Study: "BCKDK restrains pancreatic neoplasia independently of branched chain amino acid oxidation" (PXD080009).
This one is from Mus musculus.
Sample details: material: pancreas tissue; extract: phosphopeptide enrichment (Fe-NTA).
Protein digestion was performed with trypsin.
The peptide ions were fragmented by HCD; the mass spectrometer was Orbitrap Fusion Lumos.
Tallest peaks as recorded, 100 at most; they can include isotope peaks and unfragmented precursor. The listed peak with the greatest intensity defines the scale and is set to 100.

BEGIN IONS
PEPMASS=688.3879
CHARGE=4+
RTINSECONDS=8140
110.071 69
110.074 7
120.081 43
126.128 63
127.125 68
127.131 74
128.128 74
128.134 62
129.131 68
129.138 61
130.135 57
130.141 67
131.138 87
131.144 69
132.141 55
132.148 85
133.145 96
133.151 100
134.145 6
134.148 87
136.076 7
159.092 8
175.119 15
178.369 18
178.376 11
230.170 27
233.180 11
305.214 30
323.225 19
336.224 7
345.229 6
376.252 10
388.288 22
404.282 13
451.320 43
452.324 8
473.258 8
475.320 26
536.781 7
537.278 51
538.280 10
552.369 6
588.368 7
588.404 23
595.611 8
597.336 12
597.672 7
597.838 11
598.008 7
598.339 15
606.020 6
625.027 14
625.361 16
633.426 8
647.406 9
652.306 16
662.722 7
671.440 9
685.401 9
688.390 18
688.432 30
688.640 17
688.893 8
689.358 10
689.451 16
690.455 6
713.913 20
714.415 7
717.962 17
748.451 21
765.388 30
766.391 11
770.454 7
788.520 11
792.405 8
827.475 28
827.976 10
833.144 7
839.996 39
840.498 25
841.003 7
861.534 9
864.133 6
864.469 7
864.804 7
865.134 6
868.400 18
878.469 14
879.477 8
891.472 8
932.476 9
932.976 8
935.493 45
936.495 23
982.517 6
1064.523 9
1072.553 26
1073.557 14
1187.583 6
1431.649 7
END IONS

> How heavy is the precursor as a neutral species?
2749.522 Da, i.e. (m/z − 1.00728) × 4.

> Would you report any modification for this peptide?
Yes, the peptide bears a TMTpro tag on the N-terminus and a TMTpro tag on K7.

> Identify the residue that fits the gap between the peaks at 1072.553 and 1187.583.
Delta = 115.030; match: aspartate (D) (residue mass 115.027).

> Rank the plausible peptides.
1. [+304.2071]-AVLTVVK[+304.2071]DEDHGILDQFSR (99%)

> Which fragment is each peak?
175.12 y1+ | 537.28 y4+ | 652.31 y5+ | 765.39 y6+ | 878.47 y7+ | 935.49 y8+ | 1072.55 y9+ | 536.78 y9++ | 1187.58 y10+ | 1431.65 y12+ | 932.48 y13++ | 376.25 b1+ | 475.32 b2+ | 588.40 b3+ | 788.52 b5+ | 717.96 b8++ | 840.00 b10++ | 606.02 b11+++ | 625.03 b12+++ | 662.72 b13+++ | 671.44 b4-H2O+ | 688.39 prec++++ | 647.41 internal VK[+304.2071]D | 792.41 internal K[+304.2071]DED | 110.07 imm H | 120.08 imm F | 305.21 intact tag | 126.13 reporter ion | 127.13 reporter ion | 127.13 reporter ion | 128.13 reporter ion | 128.13 reporter ion | 129.13 reporter ion | 129.14 reporter ion | 130.14 reporter ion | 130.14 reporter ion | 131.14 reporter ion | 131.14 reporter ion | 132.14 reporter ion | 132.15 reporter ion | 133.15 reporter ion | 133.15 reporter ion | 134.15 reporter ion | 134.15 reporter ion | 538.28 y4+ isotope | 625.36 b12+++ isotope | 688.64 prec++++ isotope | 688.89 prec++++ 2nd isotope | 766.39 y6+ isotope | 840.50 b10++ isotope | 841.00 b10++ 2nd isotope | 879.48 y7+ isotope | 932.98 y13++ isotope | 936.50 y8+ isotope | 1073.56 y9+ isotope

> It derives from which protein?
PALM2-AKAP2 fusion protein (Pakap, O54931), residues 659 to 677.

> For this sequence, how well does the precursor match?
Calculation gives m/z 688.3888, hence an error of -1.3 ppm.